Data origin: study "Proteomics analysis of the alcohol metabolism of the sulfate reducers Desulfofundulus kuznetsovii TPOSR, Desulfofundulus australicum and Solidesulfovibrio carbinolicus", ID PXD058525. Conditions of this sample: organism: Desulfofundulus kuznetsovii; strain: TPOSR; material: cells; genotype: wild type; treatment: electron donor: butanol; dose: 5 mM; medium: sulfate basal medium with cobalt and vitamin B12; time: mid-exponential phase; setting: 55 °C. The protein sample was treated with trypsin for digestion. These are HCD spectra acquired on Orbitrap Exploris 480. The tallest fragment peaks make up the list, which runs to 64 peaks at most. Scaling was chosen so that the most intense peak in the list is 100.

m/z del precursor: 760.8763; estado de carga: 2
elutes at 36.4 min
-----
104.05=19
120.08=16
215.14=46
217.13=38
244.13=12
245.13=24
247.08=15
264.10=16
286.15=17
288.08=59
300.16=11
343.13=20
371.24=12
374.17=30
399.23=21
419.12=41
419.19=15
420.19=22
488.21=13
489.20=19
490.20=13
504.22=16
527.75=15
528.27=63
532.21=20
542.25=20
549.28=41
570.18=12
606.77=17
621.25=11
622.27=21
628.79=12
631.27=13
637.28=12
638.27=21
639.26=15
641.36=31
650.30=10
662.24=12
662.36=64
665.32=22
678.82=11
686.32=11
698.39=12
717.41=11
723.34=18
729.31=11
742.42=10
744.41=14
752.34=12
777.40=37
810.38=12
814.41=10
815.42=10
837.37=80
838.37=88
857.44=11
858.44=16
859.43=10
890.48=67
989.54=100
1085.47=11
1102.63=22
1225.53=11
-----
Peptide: DGDMIVIDIPNYR, probability 99%
Mods: none; Elemental formula: C66H105N17O22S; Calculated mass: 1519.7341 Da; Precursor mass error: +2.6 ppm; Bond coverage: 6 of 12; Protein: Dihydroxy-acid dehydratase (ilvD, A0A1M6E5L9)
Peak identities:
- 989.54: y8
- 890.48: y7
- 662.36: y5
- 288.08: b3
- 549.28: y4
- 419.12: b4
- 1102.63: y9
- 532.21: b5
- 104.05: immonium M
- 504.22: a5
- 631.27: b6